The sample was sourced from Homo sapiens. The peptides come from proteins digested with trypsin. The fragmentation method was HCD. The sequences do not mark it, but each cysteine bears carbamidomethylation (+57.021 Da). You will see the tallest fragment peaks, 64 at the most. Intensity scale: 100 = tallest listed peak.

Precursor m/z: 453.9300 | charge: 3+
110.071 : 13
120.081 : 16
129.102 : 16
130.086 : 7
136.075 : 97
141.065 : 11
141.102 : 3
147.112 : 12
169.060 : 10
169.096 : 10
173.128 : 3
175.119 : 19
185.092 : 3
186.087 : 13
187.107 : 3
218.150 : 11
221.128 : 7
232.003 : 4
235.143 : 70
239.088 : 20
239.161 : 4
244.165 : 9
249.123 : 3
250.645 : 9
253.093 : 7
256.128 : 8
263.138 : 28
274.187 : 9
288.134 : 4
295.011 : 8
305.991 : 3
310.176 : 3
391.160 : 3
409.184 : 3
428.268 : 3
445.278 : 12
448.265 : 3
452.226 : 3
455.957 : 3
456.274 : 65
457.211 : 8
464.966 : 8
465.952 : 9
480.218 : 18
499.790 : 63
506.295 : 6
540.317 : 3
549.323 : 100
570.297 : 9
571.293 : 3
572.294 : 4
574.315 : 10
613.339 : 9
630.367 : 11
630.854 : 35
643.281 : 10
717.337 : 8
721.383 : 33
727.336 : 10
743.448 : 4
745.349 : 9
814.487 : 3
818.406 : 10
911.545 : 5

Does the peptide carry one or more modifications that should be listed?
Nope.

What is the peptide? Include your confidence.
VYVSPAITTPRR (near certain)

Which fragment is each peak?
imm Y at 136.075 | internal PA-CO at 141.102 | internal PA at 169.096 | y1 at 175.119 | internal SP at 185.092 | internal VS at 187.107 | a2 at 235.143 | internal SPA at 256.128 | b2 at 263.138 | y3 at 428.268 | y8++ at 456.274 | y9++ at 499.790 | y10-H2O++ at 540.317 | y10++ at 549.323 | y5-NH3 at 613.339 | y5 at 630.367 | y11++ at 630.854 | y6 at 743.448 | y7 at 814.487 | y8 at 911.545

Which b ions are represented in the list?
b2.